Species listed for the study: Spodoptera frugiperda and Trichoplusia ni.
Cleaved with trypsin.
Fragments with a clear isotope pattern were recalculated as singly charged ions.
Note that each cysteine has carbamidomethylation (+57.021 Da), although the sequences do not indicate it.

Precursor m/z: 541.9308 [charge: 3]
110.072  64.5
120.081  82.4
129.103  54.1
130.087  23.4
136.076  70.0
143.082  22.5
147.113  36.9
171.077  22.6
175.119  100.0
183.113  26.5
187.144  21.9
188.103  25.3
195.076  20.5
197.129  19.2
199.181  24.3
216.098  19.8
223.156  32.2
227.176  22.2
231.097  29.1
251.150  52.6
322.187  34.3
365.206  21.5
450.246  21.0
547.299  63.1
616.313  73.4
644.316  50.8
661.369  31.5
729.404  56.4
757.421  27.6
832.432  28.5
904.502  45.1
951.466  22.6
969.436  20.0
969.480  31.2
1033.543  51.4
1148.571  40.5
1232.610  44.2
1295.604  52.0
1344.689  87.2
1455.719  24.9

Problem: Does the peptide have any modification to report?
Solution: Yes (oxidation on M4).

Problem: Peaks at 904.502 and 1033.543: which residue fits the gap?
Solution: Gap: 129.041 | Match: glutamate (E) | Residue mass: 129.043

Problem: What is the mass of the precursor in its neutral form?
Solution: Computed: 1622.771 Da. Method: (m/z − 1.00728) × 3.

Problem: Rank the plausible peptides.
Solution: NTLM[+15.9949]DESRPLFER
How sure: 99%

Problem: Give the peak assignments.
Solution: [(175.12, "y1"), (661.37, "y5"), (904.50, "y7"), (1033.54, "y8"), (1148.57, "y9"), (1295.60, "y10"), (216.10, "b2"), (1344.69, "y11-CH4SO"), (188.10, "a2"), (120.08, "imm. F")]